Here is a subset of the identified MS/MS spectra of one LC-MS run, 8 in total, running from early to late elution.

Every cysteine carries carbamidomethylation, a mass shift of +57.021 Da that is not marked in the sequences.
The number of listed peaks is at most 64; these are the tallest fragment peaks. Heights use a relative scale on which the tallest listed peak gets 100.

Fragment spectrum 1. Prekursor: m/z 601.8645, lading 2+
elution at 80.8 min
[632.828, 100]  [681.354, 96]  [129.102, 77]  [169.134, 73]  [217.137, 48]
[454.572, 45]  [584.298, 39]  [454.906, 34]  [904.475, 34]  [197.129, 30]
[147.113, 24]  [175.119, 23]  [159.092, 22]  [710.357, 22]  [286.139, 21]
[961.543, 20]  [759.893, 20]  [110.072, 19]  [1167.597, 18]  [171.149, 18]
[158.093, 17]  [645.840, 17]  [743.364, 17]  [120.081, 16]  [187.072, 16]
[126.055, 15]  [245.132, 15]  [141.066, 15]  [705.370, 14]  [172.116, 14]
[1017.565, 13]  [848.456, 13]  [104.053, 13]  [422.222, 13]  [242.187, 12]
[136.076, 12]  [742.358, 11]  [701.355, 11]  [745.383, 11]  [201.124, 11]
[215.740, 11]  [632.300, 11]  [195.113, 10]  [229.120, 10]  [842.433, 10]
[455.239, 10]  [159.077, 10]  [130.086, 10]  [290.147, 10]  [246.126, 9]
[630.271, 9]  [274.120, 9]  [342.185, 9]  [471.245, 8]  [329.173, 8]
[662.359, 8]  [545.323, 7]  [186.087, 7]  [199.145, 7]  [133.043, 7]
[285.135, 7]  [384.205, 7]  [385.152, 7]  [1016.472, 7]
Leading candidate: LKLLQMDLTK (confidence 90%)
Mass error: +3.3 ppm | Explained intensity: 14% | Bonds covered: 4 of 9 | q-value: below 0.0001 | Precursor neutral mass: 1201.714 Da
Interpreted peaks:
[632.828, 100](n/a)  [681.354, 96](n/a)  [129.102, 77](y(1)-H2O)  [169.134, 73](n/a)  [217.137, 48](n/a)
[454.572, 45](n/a)  [584.298, 39](n/a)  [454.906, 34](n/a)  [904.475, 34](n/a)  [197.129, 30](n/a)
[147.113, 24](y(1))  [175.119, 23](n/a)  [159.092, 22](n/a)  [710.357, 22](n/a)  [286.139, 21](n/a)
[961.543, 20](y(8))  [759.893, 20](n/a)  [110.072, 19](n/a)  [1167.597, 18](n/a)  [171.149, 18](n/a)
[158.093, 17](n/a)  [645.840, 17](n/a)  [743.364, 17](n/a)  [120.081, 16](n/a)  [187.072, 16](n/a)
[126.055, 15](n/a)  [245.132, 15](n/a)  [141.066, 15](n/a)  [705.370, 14](n/a)  [172.116, 14](n/a)
[1017.565, 13](n/a)  [848.456, 13](y(7))  [104.053, 13](Imm-M)  [422.222, 13](n/a)  [242.187, 12](b(2))
[136.076, 12](n/a)  [742.358, 11](n/a)  [701.355, 11](n/a)  [745.383, 11](n/a)  [201.124, 11](n/a)
[215.740, 11](n/a)  [632.300, 11](n/a)  [195.113, 10](n/a)  [229.120, 10](n/a)  [842.433, 10](n/a)
[455.239, 10](n/a)  [159.077, 10](n/a)  [130.086, 10](y(1)-NH3)  [290.147, 10](n/a)  [246.126, 9](n/a)
[630.271, 9](n/a)  [274.120, 9](n/a)  [342.185, 9](n/a)  [471.245, 8](n/a)  [329.173, 8](n/a)
[662.359, 8](n/a)  [545.323, 7](y(9)²⁺)  [186.087, 7](n/a)  [199.145, 7](n/a)  [133.043, 7](n/a)
[285.135, 7](n/a)  [384.205, 7](n/a)  [385.152, 7](n/a)  [1016.472, 7](n/a)
Probable second peptide in the scan: MLPVPPPEVHASMQLR (3+, m/z 601.32): y(1) 175.12, b(2) 245.13, b(3) 342.19, y(6) 705.37, y(7) 842.43, y(10) 1167.60

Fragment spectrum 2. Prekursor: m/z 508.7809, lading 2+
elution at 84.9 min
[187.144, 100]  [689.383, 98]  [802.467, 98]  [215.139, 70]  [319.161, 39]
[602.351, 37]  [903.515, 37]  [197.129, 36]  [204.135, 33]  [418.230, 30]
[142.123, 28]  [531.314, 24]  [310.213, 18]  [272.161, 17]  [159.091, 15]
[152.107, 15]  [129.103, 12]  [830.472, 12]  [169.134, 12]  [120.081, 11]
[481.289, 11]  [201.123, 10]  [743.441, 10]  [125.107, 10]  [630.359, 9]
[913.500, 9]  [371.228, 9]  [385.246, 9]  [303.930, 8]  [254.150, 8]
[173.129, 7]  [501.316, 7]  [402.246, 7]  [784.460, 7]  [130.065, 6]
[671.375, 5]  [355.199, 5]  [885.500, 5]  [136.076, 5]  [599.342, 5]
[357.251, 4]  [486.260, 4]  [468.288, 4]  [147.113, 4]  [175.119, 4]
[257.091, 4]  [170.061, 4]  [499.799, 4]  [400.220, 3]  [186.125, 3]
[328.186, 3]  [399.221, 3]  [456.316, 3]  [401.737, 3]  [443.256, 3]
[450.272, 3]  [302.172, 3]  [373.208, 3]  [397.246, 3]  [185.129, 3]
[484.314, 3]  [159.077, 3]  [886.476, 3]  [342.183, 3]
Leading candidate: WSLEVLNR (confidence 90%)
Mass error: +2.1 ppm | Explained intensity: 7% | Bonds covered: 6 of 7 | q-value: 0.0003 | Precursor neutral mass: 1015.547 Da
Interpreted peaks:
[187.144, 100](n/a)  [689.383, 98](n/a)  [802.467, 98](n/a)  [215.139, 70](n/a)  [319.161, 39](n/a)
[602.351, 37](n/a)  [903.515, 37](n/a)  [197.129, 36](n/a)  [204.135, 33](n/a)  [418.230, 30](n/a)
[142.123, 28](n/a)  [531.314, 24](n/a)  [310.213, 18](n/a)  [272.161, 17](n/a)  [159.091, 15](Imm-W)
[152.107, 15](n/a)  [129.103, 12](n/a)  [830.472, 12](y(7))  [169.134, 12](n/a)  [120.081, 11](n/a)
[481.289, 11](n/a)  [201.123, 10](n/a)  [743.441, 10](y(6))  [125.107, 10](n/a)  [630.359, 9](y(5))
[913.500, 9](n/a)  [371.228, 9](n/a)  [385.246, 9](n/a)  [303.930, 8](n/a)  [254.150, 8](n/a)
[173.129, 7](n/a)  [501.316, 7](y(4))  [402.246, 7](y(3))  [784.460, 7](n/a)  [130.065, 6](n/a)
[671.375, 5](n/a)  [355.199, 5](n/a)  [885.500, 5](n/a)  [136.076, 5](n/a)  [599.342, 5](n/a)
[357.251, 4](n/a)  [486.260, 4](n/a)  [468.288, 4](n/a)  [147.113, 4](n/a)  [175.119, 4](y(1))
[257.091, 4](n/a)  [170.061, 4](n/a)  [499.799, 4](n/a)  [400.220, 3](n/a)  [186.125, 3](n/a)
[328.186, 3](n/a)  [399.221, 3](n/a)  [456.316, 3](n/a)  [401.737, 3](n/a)  [443.256, 3](n/a)
[450.272, 3](n/a)  [302.172, 3](n/a)  [373.208, 3](n/a)  [397.246, 3](n/a)  [185.129, 3](n/a)
[484.314, 3](n/a)  [159.077, 3](n/a)  [886.476, 3](n/a)  [342.183, 3](n/a)
Probable second peptide in the scan: LTLSALVDGK (2+, m/z 508.80): y(1) 147.11, y(2) 204.14, b(2) 215.14, y(3) 319.16, y(4) 418.23, y(5) 531.31, y(6) 602.35, y(7) 689.38, y(8) 802.47, y(9) 903.52

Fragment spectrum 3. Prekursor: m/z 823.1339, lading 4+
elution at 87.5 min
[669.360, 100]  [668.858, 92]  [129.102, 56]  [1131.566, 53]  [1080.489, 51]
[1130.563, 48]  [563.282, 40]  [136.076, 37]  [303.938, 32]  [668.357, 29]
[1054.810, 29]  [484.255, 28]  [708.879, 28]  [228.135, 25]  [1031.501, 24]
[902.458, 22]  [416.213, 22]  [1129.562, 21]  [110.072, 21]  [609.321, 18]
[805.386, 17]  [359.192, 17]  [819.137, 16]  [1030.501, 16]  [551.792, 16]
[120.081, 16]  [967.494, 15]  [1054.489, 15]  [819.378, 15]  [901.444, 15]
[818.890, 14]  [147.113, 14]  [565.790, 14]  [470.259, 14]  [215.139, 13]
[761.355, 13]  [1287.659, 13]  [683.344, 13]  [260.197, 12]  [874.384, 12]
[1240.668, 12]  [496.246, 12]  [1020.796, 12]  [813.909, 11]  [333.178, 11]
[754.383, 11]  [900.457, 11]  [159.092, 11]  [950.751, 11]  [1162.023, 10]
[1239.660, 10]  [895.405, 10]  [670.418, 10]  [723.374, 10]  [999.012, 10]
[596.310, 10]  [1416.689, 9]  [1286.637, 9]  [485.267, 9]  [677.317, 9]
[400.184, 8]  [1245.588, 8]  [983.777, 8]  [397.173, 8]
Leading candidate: KTLVLDCHYPEDEIGHEDEAESDIFSIK (confidence 90%)
Mass error: -2.1 ppm | Explained intensity: 34% | Bonds covered: 7 of 27 | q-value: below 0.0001 | Precursor neutral mass: 3288.506 Da
Interpreted peaks:
[669.360, 100](n/a)  [668.858, 92](n/a)  [129.102, 56](y(1)-H2O)  [1131.566, 53](b(9) iso1)  [1080.489, 51](y(19)²⁺)
[1130.563, 48](b(9))  [563.282, 40](n/a)  [136.076, 37](Imm-Y)  [303.938, 32](n/a)  [668.357, 29](n/a)
[1054.810, 29](n/a)  [484.255, 28](b(8)²⁺)  [708.879, 28](n/a)  [228.135, 25](n/a)  [1031.501, 24](n/a)
[902.458, 22](n/a)  [416.213, 22](n/a)  [1129.562, 21](n/a)  [110.072, 21](Imm-H)  [609.321, 18](n/a)
[805.386, 17](n/a)  [359.192, 17](n/a)  [819.137, 16](p-NH3⁴⁺ iso1)  [1030.501, 16](n/a)  [551.792, 16](n/a)
[120.081, 16](Imm-F)  [967.494, 15](b(8))  [1054.489, 15](y(27)³⁺)  [819.378, 15](n/a)  [901.444, 15](n/a)
[818.890, 14](p-NH3⁴⁺)  [147.113, 14](y(1))  [565.790, 14](b(9)²⁺)  [470.259, 14](n/a)  [215.139, 13](n/a)
[761.355, 13](n/a)  [1287.659, 13](n/a)  [683.344, 13](n/a)  [260.197, 12](y(2))  [874.384, 12](n/a)
[1240.668, 12](n/a)  [496.246, 12](n/a)  [1020.796, 12](y(26)³⁺)  [813.909, 11](n/a)  [333.178, 11](n/a)
[754.383, 11](n/a)  [900.457, 11](n/a)  [159.092, 11](n/a)  [950.751, 11](n/a)  [1162.023, 10](y(20)²⁺)
[1239.660, 10](n/a)  [895.405, 10](n/a)  [670.418, 10](b(6))  [723.374, 10](n/a)  [999.012, 10](n/a)
[596.310, 10](n/a)  [1416.689, 9](n/a)  [1286.637, 9](n/a)  [485.267, 9](n/a)  [677.317, 9](n/a)
[400.184, 8](n/a)  [1245.588, 8](n/a)  [983.777, 8](n/a)  [397.173, 8](n/a)

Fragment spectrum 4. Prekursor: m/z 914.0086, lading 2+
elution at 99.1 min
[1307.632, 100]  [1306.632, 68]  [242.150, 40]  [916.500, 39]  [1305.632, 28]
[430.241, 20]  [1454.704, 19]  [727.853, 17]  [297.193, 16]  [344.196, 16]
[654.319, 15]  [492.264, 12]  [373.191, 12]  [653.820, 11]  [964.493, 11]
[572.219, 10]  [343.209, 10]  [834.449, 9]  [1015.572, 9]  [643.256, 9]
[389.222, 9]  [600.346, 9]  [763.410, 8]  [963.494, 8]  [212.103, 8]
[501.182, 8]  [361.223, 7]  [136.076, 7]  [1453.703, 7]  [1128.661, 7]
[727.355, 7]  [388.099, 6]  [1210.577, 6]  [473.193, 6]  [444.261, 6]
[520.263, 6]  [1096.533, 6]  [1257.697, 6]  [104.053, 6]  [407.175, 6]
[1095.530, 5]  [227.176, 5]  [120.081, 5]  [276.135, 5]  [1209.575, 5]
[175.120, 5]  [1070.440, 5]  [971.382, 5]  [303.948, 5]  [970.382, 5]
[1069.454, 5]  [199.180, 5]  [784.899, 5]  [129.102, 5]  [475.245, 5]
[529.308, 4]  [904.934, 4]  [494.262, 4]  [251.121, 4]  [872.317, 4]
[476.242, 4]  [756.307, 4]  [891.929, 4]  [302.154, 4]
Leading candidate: LLSQQELVPELESTIK (confidence 90%)
Mass error: -0.6 ppm | Explained intensity: 11% | Bonds covered: 5 of 15 | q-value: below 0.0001 | Precursor neutral mass: 1826.003 Da
Interpreted peaks:
[1307.632, 100](n/a)  [1306.632, 68](n/a)  [242.150, 40](n/a)  [916.500, 39](y(8))  [1305.632, 28](n/a)
[430.241, 20](n/a)  [1454.704, 19](n/a)  [727.853, 17](n/a)  [297.193, 16](n/a)  [344.196, 16](n/a)
[654.319, 15](n/a)  [492.264, 12](n/a)  [373.191, 12](n/a)  [653.820, 11](n/a)  [964.493, 11](n/a)
[572.219, 10](n/a)  [343.209, 10](n/a)  [834.449, 9](n/a)  [1015.572, 9](y(9))  [643.256, 9](n/a)
[389.222, 9](n/a)  [600.346, 9](n/a)  [763.410, 8](n/a)  [963.494, 8](n/a)  [212.103, 8](n/a)
[501.182, 8](n/a)  [361.223, 7](n/a)  [136.076, 7](n/a)  [1453.703, 7](n/a)  [1128.661, 7](y(10))
[727.355, 7](n/a)  [388.099, 6](n/a)  [1210.577, 6](n/a)  [473.193, 6](n/a)  [444.261, 6](n/a)
[520.263, 6](n/a)  [1096.533, 6](n/a)  [1257.697, 6](y(11))  [104.053, 6](n/a)  [407.175, 6](n/a)
[1095.530, 5](n/a)  [227.176, 5](b(2))  [120.081, 5](n/a)  [276.135, 5](n/a)  [1209.575, 5](n/a)
[175.120, 5](n/a)  [1070.440, 5](n/a)  [971.382, 5](n/a)  [303.948, 5](n/a)  [970.382, 5](n/a)
[1069.454, 5](n/a)  [199.180, 5](a(2))  [784.899, 5](n/a)  [129.102, 5](y(1)-H2O)  [475.245, 5](n/a)
[529.308, 4](n/a)  [904.934, 4](n/a)  [494.262, 4](n/a)  [251.121, 4](n/a)  [872.317, 4](n/a)
[476.242, 4](n/a)  [756.307, 4](n/a)  [891.929, 4](n/a)  [302.154, 4](n/a)

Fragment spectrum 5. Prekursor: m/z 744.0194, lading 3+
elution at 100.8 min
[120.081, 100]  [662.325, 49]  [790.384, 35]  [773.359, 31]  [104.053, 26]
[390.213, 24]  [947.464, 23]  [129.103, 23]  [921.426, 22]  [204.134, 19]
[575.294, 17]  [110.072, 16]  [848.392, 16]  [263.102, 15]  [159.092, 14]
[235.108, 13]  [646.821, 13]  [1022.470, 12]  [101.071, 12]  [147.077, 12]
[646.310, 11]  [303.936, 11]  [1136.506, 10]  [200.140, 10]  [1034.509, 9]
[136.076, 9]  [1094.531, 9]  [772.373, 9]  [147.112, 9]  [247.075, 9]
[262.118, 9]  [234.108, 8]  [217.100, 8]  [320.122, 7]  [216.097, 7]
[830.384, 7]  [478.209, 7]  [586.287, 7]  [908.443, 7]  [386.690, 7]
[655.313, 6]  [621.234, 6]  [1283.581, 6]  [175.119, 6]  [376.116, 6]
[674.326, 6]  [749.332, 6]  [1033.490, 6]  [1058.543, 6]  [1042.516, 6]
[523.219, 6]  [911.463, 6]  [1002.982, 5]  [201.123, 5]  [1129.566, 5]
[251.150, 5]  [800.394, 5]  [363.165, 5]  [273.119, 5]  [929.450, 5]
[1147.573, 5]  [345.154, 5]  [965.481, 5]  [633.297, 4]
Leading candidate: FDGWDKVVFNTMQSGQWGK (confidence 99%)
Mass error: +2.3 ppm | Explained intensity: 74% | Bonds covered: 15 of 18 | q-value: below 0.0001 | Precursor neutral mass: 2229.036 Da
Interpreted peaks:
[120.081, 100](Imm-F)  [662.325, 49](y(6))  [790.384, 35](y(7))  [773.359, 31](y(7)-NH3)  [104.053, 26](Imm-M)
[390.213, 24](y(3))  [947.464, 23](b(8))  [129.103, 23](y(1)-H2O)  [921.426, 22](y(8))  [204.134, 19](y(2))
[575.294, 17](y(5))  [110.072, 16](n/a)  [848.392, 16](b(7))  [263.102, 15](b(2))  [159.092, 14](Imm-W)
[235.108, 13](a(2))  [646.821, 13](n/a)  [1022.470, 12](y(9))  [101.071, 12](Imm-Q)  [147.077, 12](n/a)
[646.310, 11](b(11)-H2O²⁺)  [303.936, 11](n/a)  [1136.506, 10](y(10))  [200.140, 10](n/a)  [1034.509, 9](n/a)
[136.076, 9](n/a)  [1094.531, 9](b(9))  [772.373, 9](y(7)-H2O)  [147.112, 9](y(1))  [247.075, 9](n/a)
[262.118, 9](internal FN)  [234.108, 8](n/a)  [217.100, 8](n/a)  [320.122, 7](b(3))  [216.097, 7](internal NT)
[830.384, 7](b(7)-H2O)  [478.209, 7](n/a)  [586.287, 7](n/a)  [908.443, 7](n/a)  [386.690, 7](y(7)-H2O²⁺)
[655.313, 6](b(11)²⁺)  [621.234, 6](b(5))  [1283.581, 6](y(11))  [175.119, 6](n/a)  [376.116, 6](n/a)
[674.326, 6](n/a)  [749.332, 6](b(6))  [1033.490, 6](n/a)  [1058.543, 6](n/a)  [1042.516, 6](n/a)
[523.219, 6](n/a)  [911.463, 6](n/a)  [1002.982, 5](n/a)  [201.123, 5](n/a)  [1129.566, 5](n/a)
[251.150, 5](n/a)  [800.394, 5](n/a)  [363.165, 5](internal FNT)  [273.119, 5](internal QSG)  [929.450, 5](b(8)-H2O)
[1147.573, 5](n/a)  [345.154, 5](internal FNT-H2O)  [965.481, 5](n/a)  [633.297, 4](y(11)-H2O²⁺)

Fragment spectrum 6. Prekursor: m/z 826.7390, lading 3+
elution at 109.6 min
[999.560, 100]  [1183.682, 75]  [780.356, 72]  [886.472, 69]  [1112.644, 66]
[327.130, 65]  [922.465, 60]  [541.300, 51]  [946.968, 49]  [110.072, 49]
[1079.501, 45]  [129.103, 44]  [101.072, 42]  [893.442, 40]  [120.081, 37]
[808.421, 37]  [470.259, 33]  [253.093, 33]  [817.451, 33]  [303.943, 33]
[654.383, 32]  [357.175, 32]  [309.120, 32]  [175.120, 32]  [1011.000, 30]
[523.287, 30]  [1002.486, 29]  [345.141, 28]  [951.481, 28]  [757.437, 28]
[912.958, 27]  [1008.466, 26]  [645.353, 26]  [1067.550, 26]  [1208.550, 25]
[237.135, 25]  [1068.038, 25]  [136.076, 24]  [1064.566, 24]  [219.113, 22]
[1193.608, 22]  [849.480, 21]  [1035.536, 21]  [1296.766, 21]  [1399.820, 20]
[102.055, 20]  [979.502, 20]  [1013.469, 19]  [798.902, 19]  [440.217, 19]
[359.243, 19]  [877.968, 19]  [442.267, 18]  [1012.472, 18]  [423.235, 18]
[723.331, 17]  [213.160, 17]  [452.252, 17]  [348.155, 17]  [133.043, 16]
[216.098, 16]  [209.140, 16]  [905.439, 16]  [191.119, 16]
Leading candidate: ESQLQSQVEKLEADLGCSLSEK (confidence 90%)
Mass error: -0.2 ppm | Explained intensity: 32% | Bonds covered: 9 of 21 | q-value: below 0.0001 | Precursor neutral mass: 2477.195 Da
Interpreted peaks:
[999.560, 100](n/a)  [1183.682, 75](n/a)  [780.356, 72](y(7))  [886.472, 69](n/a)  [1112.644, 66](n/a)
[327.130, 65](b(3)-H2O)  [922.465, 60](n/a)  [541.300, 51](n/a)  [946.968, 49](y(17)²⁺)  [110.072, 49](n/a)
[1079.501, 45](y(10))  [129.103, 44](y(1)-H2O)  [101.072, 42](Imm-Q)  [893.442, 40](y(8))  [120.081, 37](n/a)
[808.421, 37](n/a)  [470.259, 33](n/a)  [253.093, 33](n/a)  [817.451, 33](n/a)  [303.943, 33](n/a)
[654.383, 32](n/a)  [357.175, 32](internal QVE)  [309.120, 32](n/a)  [175.120, 32](n/a)  [1011.000, 30](y(18)²⁺)
[523.287, 30](n/a)  [1002.486, 29](y(18)-NH3²⁺)  [345.141, 28](b(3))  [951.481, 28](n/a)  [757.437, 28](n/a)
[912.958, 27](n/a)  [1008.466, 26](y(9))  [645.353, 26](n/a)  [1067.550, 26](y(19)²⁺)  [1208.550, 25](y(11))
[237.135, 25](n/a)  [1068.038, 25](n/a)  [136.076, 24](n/a)  [1064.566, 24](n/a)  [219.113, 22](n/a)
[1193.608, 22](n/a)  [849.480, 21](n/a)  [1035.536, 21](n/a)  [1296.766, 21](n/a)  [1399.820, 20](n/a)
[102.055, 20](a(1))  [979.502, 20](n/a)  [1013.469, 19](n/a)  [798.902, 19](n/a)  [440.217, 19](b(4)-H2O)
[359.243, 19](n/a)  [877.968, 19](n/a)  [442.267, 18](internal KLEA)  [1012.472, 18](n/a)  [423.235, 18](n/a)
[723.331, 17](y(6))  [213.160, 17](n/a)  [452.252, 17](n/a)  [348.155, 17](n/a)  [133.043, 16](Imm-C(cam))
[216.098, 16](n/a)  [209.140, 16](n/a)  [905.439, 16](n/a)  [191.119, 16](n/a)

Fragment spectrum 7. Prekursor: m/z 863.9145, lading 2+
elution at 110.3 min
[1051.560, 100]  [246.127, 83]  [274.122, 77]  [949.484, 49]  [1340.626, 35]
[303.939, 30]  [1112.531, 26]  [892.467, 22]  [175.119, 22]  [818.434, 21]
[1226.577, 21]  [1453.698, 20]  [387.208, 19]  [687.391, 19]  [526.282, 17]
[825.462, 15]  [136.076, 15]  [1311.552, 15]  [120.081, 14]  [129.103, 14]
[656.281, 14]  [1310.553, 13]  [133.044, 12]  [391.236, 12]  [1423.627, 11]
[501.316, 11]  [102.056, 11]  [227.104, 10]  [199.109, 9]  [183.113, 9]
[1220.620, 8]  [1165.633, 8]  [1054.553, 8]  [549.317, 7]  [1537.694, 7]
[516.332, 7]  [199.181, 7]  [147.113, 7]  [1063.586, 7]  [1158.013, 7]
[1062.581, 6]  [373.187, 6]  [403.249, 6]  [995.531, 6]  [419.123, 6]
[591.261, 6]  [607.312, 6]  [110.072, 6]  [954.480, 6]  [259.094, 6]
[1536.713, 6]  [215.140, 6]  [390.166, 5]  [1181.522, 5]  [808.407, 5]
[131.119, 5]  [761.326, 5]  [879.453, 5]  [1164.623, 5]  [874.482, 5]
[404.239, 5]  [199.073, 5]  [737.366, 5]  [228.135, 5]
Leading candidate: CLLNNYMMWNLVR (confidence 99%)
Mass error: -0.5 ppm | Explained intensity: 46% | Bonds covered: 9 of 12 | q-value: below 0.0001 | Precursor neutral mass: 1725.814 Da
Interpreted peaks:
[1051.560, 100](n/a)  [246.127, 83](a(2))  [274.122, 77](b(2))  [949.484, 49](y(7))  [1340.626, 35](y(10))
[303.939, 30](n/a)  [1112.531, 26](y(8))  [892.467, 22](n/a)  [175.119, 22](y(1))  [818.434, 21](y(6))
[1226.577, 21](y(9))  [1453.698, 20](y(11))  [387.208, 19](b(3))  [687.391, 19](y(5))  [526.282, 17](n/a)
[825.462, 15](n/a)  [136.076, 15](Imm-Y)  [1311.552, 15](n/a)  [120.081, 14](n/a)  [129.103, 14](n/a)
[656.281, 14](n/a)  [1310.553, 13](n/a)  [133.044, 12](a(1))  [391.236, 12](n/a)  [1423.627, 11](n/a)
[501.316, 11](y(4))  [102.056, 11](n/a)  [227.104, 10](n/a)  [199.109, 9](n/a)  [183.113, 9](n/a)
[1220.620, 8](n/a)  [1165.633, 8](n/a)  [1054.553, 8](n/a)  [549.317, 7](n/a)  [1537.694, 7](n/a)
[516.332, 7](n/a)  [199.181, 7](n/a)  [147.113, 7](n/a)  [1063.586, 7](n/a)  [1158.013, 7](n/a)
[1062.581, 6](n/a)  [373.187, 6](n/a)  [403.249, 6](n/a)  [995.531, 6](n/a)  [419.123, 6](n/a)
[591.261, 6](n/a)  [607.312, 6](n/a)  [110.072, 6](n/a)  [954.480, 6](n/a)  [259.094, 6](n/a)
[1536.713, 6](n/a)  [215.140, 6](n/a)  [390.166, 5](n/a)  [1181.522, 5](n/a)  [808.407, 5](n/a)
[131.119, 5](n/a)  [761.326, 5](b(6)-NH3)  [879.453, 5](n/a)  [1164.623, 5](n/a)  [874.482, 5](n/a)
[404.239, 5](n/a)  [199.073, 5](n/a)  [737.366, 5](n/a)  [228.135, 5](internal LN)
Probable second peptide in the scan: RVFIM(ox)DNCEELIPEYLNFIR (3+, m/z 863.10): b(4) 516.33, y(4) 549.32, y(6) 825.46, y(8) 1051.56, b(10) 1310.55, b(11) 1423.63, b(12) 1536.71

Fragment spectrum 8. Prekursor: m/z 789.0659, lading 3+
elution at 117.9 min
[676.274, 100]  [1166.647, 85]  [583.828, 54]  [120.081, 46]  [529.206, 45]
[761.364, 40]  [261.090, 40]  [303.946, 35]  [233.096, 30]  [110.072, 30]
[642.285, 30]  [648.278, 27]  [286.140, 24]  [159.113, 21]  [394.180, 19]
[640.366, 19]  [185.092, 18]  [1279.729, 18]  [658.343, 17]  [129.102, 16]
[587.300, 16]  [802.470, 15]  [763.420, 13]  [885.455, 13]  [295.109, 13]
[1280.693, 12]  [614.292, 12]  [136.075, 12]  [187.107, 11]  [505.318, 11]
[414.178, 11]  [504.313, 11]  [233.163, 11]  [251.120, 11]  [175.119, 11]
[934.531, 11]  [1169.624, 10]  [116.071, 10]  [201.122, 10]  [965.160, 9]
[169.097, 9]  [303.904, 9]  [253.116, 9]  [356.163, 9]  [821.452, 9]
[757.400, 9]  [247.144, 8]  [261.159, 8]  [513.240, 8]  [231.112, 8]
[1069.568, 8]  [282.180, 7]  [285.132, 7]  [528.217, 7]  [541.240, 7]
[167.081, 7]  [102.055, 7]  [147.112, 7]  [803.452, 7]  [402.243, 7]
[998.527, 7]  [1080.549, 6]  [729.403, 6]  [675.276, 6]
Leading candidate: EMLGDFM(ox)FVIPALQVAHFQR (confidence 90%)
Mass error: -0.0 ppm | Explained intensity: 40% | Bonds covered: 7 of 19 | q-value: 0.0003 | Precursor neutral mass: 2364.176 Da
Interpreted peaks:
[676.274, 100](n/a)  [1166.647, 85](y(10))  [583.828, 54](y(10)²⁺)  [120.081, 46](Imm-F)  [529.206, 45](n/a)
[761.364, 40](n/a)  [261.090, 40](b(2))  [303.946, 35](n/a)  [233.096, 30](a(2))  [110.072, 30](Imm-H)
[642.285, 30](n/a)  [648.278, 27](n/a)  [286.140, 24](internal LGD)  [159.113, 21](n/a)  [394.180, 19](internal M(ox)FV)
[640.366, 19](y(11)²⁺)  [185.092, 18](n/a)  [1279.729, 18](y(11))  [658.343, 17](y(5))  [129.102, 16](n/a)
[587.300, 16](y(4))  [802.470, 15](n/a)  [763.420, 13](n/a)  [885.455, 13](n/a)  [295.109, 13](n/a)
[1280.693, 12](n/a)  [614.292, 12](n/a)  [136.075, 12](n/a)  [187.107, 11](n/a)  [505.318, 11](n/a)
[414.178, 11](n/a)  [504.313, 11](n/a)  [233.163, 11](n/a)  [251.120, 11](n/a)  [175.119, 11](y(1))
[934.531, 11](n/a)  [1169.624, 10](n/a)  [116.071, 10](n/a)  [201.122, 10](n/a)  [965.160, 9](n/a)
[169.097, 9](n/a)  [303.904, 9](n/a)  [253.116, 9](n/a)  [356.163, 9](b(3)-H2O)  [821.452, 9](n/a)
[757.400, 9](y(6))  [247.144, 8](n/a)  [261.159, 8](n/a)  [513.240, 8](n/a)  [231.112, 8](n/a)
[1069.568, 8](n/a)  [282.180, 7](internal IPA)  [285.132, 7](n/a)  [528.217, 7](b(5)-H2O)  [541.240, 7](n/a)
[167.081, 7](n/a)  [102.055, 7](a(1))  [147.112, 7](n/a)  [803.452, 7](n/a)  [402.243, 7](n/a)
[998.527, 7](n/a)  [1080.549, 6](n/a)  [729.403, 6](n/a)  [675.276, 6](b(6)-H2O)

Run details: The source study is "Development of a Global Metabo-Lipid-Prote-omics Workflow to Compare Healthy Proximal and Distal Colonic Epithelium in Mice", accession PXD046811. Sample from Mus musculus. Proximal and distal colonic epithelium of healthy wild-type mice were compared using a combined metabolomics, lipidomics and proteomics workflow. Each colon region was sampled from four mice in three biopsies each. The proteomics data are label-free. Experimental condition: genotype: wild type; health: healthy. The digest was prepared with trypsin. The fragmentation method was HCD, and the measurements were made on Q Exactive HF-X.